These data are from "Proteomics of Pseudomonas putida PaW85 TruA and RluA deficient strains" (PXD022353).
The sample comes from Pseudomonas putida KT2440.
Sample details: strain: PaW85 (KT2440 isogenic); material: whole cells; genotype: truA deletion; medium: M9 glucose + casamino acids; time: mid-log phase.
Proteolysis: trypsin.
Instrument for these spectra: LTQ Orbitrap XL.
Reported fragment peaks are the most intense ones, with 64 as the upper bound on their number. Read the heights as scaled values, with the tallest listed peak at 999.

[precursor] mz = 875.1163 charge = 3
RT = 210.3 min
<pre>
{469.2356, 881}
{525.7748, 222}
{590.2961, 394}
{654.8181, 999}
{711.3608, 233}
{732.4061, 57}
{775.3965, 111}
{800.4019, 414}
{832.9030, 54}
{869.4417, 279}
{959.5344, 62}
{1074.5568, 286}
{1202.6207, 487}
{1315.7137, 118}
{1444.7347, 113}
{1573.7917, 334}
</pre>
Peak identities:
  732.4061 y6
  959.5344 y8
  1074.5568 y9
  1202.6207 y10
  1315.7137 y11
  1444.7347 y12
  1573.7917 y13
  800.4019 b8
  469.2356 b9++
  525.7748 b10++
  590.2961 b11++
  654.8181 b12++
  711.3608 b13++
  775.3965 b14++
  832.9030 b15++
  869.4417 parent-NH3+++
Peptide: RMPSGGTIHIEEIQDQVELALMR (90%)
Modified residues: none; Precursor error: +0.5 ppm; Backbone bonds with an ion: 9 of 22; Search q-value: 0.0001; Source protein: Ribonucleoside-diphosphate reductase (nrdA, Q88NM8); Organism: Pseudomonas putida; Neutral mass: 2622.327 Da; Residues whose order the peaks leave open: R1-I8, Q16-V17, E18-R23